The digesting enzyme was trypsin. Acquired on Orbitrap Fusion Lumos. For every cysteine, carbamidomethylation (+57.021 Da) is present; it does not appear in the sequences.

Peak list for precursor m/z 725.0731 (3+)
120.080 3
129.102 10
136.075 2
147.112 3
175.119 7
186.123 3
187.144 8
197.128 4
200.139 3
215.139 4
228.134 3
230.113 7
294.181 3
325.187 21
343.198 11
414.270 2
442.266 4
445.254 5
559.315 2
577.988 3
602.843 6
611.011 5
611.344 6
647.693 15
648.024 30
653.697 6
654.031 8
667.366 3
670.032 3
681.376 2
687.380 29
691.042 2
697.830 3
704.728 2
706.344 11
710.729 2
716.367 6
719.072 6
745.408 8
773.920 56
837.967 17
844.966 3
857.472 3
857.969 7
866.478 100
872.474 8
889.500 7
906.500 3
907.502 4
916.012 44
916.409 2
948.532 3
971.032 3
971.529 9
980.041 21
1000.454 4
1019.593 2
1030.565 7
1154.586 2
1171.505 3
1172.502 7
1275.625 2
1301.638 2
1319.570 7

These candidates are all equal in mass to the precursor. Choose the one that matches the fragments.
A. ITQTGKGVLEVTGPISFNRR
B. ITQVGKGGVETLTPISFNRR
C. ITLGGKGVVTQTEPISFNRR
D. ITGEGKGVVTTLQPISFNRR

Chosen: B (ITQVGKGGVETLTPISFNRR). Totals of matched b and y ions: 8 for A, 15 for B, 9 for C and 6 for D.

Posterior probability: 99%
Ion assignments:
- y1, 175.119
- y7, 889.500
- y7++, 445.254
- y10++, 602.843
- y11++, 667.366
- y13++, 745.408
- y14++, 773.920
- y15++, 837.967
- y16++, 866.478
- y17++, 916.012
- y17+++, 611.011
- y18++, 980.041
- y18+++, 653.697
- y19++, 1030.565
- y19+++, 687.380
- b2, 215.139
- b3, 343.198
- b4, 442.266
- y7-NH3, 872.474
- y16-H2O++, 857.472
- y16-NH3++, 857.969
- y17-NH3++, 907.502
- y18-H2O++, 971.032
- y18-NH3++, 971.529
- b2-H2O, 197.128
- b3-H2O, 325.187
- a2, 187.144
- a4, 414.270
- p-H2O+++, 719.072
- internal GK, 186.123
- internal QV-CO, 200.139
- internal QV, 228.134
- internal TQ, 230.113
- immonium F, 120.080
- y17+++ isotope, 611.344
- y18+++ isotope, 654.031